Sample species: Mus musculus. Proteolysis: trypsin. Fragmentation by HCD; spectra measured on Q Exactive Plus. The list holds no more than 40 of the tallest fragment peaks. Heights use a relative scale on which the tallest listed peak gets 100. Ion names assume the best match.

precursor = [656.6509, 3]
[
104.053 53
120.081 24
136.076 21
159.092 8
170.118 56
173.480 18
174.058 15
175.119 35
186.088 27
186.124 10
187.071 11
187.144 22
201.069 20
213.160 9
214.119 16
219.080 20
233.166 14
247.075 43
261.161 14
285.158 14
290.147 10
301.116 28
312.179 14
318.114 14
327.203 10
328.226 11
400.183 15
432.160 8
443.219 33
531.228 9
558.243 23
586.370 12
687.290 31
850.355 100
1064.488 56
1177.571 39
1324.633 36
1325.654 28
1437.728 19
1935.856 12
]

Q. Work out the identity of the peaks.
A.
mz,ion
175.119,y1+
312.179,y2+
443.219,y3+
558.243,y4+
687.290,y5+
850.355,y6+
1064.488,y7+
1177.571,y8+
1324.633,y9+
1437.728,y10+
247.075,b2+
318.114,b3+
432.160,b4+
531.228,b5+
219.080,a2+
186.088,int. AN
186.124,int. NV-CO
187.071,int. DA
213.160,int. VL
214.119,int. NV
233.166,int. LF-CO
261.161,int. LF
285.158,int. ANV
301.116,int. DAN
327.203,int. NVL
328.226,int. LK[hydroxyisobutyryl]
400.183,int. DANV
104.053,imm(M)
120.081,imm(F)
136.076,imm(Y)

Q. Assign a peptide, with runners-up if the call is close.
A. MDANVLFLK[hydroxyisobutyryl]YEDMHR, 90%